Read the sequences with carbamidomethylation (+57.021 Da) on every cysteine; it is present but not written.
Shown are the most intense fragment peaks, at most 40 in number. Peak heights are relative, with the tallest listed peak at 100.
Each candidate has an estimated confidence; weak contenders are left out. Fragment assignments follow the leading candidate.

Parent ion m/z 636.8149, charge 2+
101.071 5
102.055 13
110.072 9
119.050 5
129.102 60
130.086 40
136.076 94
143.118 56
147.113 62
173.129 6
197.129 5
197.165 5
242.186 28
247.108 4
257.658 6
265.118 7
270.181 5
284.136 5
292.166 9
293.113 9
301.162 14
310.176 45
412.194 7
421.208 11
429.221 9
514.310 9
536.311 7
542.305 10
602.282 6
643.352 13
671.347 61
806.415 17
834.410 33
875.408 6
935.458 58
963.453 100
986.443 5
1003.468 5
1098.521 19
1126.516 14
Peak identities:
ion	m/z
imm Q	101.071
imm E	102.055
y1-H2O	129.102
y1-NH3	130.086
imm Y	136.076
y1	147.113
int. EY-CO	265.118
b3-NH3	284.136
y2-H2O	292.166
int. EY	293.113
b3	301.162
y2	310.176
b4-NH3	412.194
y3-H2O	421.208
b4	429.221
a5	514.310
b5	542.305
y4	602.282
a6	643.352
b6	671.347
a7	806.415
b7	834.410
a8	935.458
b8	963.453
a9	1098.521
b9	1126.516
Matches: {"SGRQIEYEYK": "99%"}
Modified residues: none | Elemental formula: C56H85N15O19 | Calculated monoisotopic mass: 1271.6146 Da | Explained intensity: 83% | Bonds covered: 7 of 9 | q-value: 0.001 | Protein: Lamin-B1 (Lmnb1, P14733) | Residues: 233-242 | Neutral mass: 1271.615 Da | Termini: one end was not made by the enzyme | Residues the ladder does not order: S1-R3

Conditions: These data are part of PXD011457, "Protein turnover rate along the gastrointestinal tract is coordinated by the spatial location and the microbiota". The biological material was derived from Mus musculus. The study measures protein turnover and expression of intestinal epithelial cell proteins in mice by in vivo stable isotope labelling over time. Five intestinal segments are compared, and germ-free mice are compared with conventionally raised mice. Experimental condition: fraction: SAX fraction pH 11. The proteins underwent trypsin digestion. Fragmentation was carried out by HCD.